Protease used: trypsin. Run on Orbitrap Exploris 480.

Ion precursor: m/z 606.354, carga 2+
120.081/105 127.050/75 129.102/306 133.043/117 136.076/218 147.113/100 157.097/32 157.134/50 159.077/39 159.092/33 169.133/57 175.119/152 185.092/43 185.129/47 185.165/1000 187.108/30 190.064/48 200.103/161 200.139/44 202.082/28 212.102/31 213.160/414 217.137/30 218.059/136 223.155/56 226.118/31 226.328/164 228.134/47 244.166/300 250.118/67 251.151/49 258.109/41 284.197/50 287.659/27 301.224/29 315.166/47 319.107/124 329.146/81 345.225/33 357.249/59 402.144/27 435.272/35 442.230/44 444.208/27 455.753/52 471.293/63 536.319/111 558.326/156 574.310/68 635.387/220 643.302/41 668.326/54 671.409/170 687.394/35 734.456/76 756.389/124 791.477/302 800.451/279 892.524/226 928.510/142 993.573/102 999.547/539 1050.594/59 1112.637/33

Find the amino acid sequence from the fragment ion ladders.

The uncharged mass of the precursor at m/z 606.354 (2+) is 1210.693 Da.

Beginning at water plus a proton (19.018), read the y ions from the C-terminus:
y1 147.113: +128.095 = K
y2 244.166: +97.053 = P
y3 357.249: +113.083 = L/I
y4 471.293: +114.044 = N
y5 558.326: +87.033 = S
y6 671.409: +113.083 = L/I
y7 800.451: +129.042 = E
y8 928.510: +128.059 = Q
y9 999.547: +71.037 = A
y10 1112.637: +113.090 = L/I
From the last y ion to the intact peptide (MH+): 99.06 = V

b series, reading in from the N-terminus, initial value a proton (1.007):
b2 213.160: +212.153 = a gap that fits L/I + V (order open)
b3 284.197: +71.037 = A

Assigned peptide VIAQELSNLPK, theoretical mass 1210.692 Da. Caveat: nothing in these steps tells L from I.

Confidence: 99%
Peak identities:
mz,ion
185.165,a2
999.547,y9
213.160,b2
129.102,y1-18
244.166,y2
800.451,y7
671.409,y6
200.103,internal-AQ
558.326,y5
928.510,y8
147.113,y1
329.146,internal-AQE
471.293,y4
357.249,y3
455.753,y8-18(2+)
157.134,internal-IA-28
284.197,b3
185.129,internal-IA
228.134,internal-NL
315.166,internal-LSN
442.230,internal-IAQE
200.139,internal-NL-28
258.109,internal-QE
1112.637,y10
202.082,internal-SN
444.208,internal-ELSN
Further peaks fit a co-eluting peptide: C(cam)GTTGVVTFIR/2 at m/z 605.82, with y1 175.119, b2 218.059, b3 319.107, y3 435.272, y4 536.319, y5 635.387, y6 734.456, y7 791.477, y8 892.524, y9 993.573, y10 1050.594